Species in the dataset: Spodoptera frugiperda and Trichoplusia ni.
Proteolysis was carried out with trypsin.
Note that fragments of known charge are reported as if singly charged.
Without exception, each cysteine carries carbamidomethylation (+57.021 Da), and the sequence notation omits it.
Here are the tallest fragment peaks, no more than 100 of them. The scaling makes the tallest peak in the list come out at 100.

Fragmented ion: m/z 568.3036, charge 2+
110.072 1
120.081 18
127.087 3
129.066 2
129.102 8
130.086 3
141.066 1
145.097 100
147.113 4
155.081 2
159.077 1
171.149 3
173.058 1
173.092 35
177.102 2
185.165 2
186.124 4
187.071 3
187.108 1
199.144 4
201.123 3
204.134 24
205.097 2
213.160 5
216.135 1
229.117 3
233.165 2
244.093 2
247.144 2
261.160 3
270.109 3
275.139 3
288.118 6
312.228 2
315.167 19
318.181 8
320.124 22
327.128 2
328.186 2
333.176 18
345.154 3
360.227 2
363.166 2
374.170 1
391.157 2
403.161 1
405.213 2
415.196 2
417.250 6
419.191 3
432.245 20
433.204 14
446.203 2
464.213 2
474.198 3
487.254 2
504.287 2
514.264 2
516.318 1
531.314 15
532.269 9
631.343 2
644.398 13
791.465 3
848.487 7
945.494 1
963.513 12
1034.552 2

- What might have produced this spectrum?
  TADGFIVVEGK
Probability correct: 0.99

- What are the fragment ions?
  - y1, 147.11
- y2, 204.13
- y3, 333.18
- y4, 432.25
- y5, 531.31
- y6, 644.40
- y7, 791.47
- y8, 848.49
- y9, 963.51
- y10, 1034.55
- b2, 173.09
- b3, 288.12
- y1-H2O, 129.10
- y1-NH3, 130.09
- y2-H2O, 186.12
- y2-NH3, 187.11
- y3-H2O, 315.17
- b2-H2O, 155.08
- b3-H2O, 270.11
- b4-H2O, 327.13
- b5-H2O, 474.20
- a2, 145.10
- internal-AD-CO, 159.08
- internal-VV-CO, 171.15
- internal-GF-CO, 177.10
- internal-IV-CO, 185.17
- internal-AD, 187.07
- internal-VV, 199.14
- internal-VE-CO, 201.12
- internal-GF, 205.10
- internal-IV, 213.16
- internal-VE, 229.12
- internal-FI-CO, 233.17
- internal-ADG, 244.09
- internal-FI, 261.16
- internal-IVV, 312.23
- internal-GFI, 318.18
- internal-DGF, 320.12
- internal-VVE, 328.19
- internal-FIV, 360.23
- internal-GFIV, 417.25
- imm. F, 120.08

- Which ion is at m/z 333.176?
  The m/z 333.176 peak is y3, meaning the last 3 residues (EGK), charge 1+.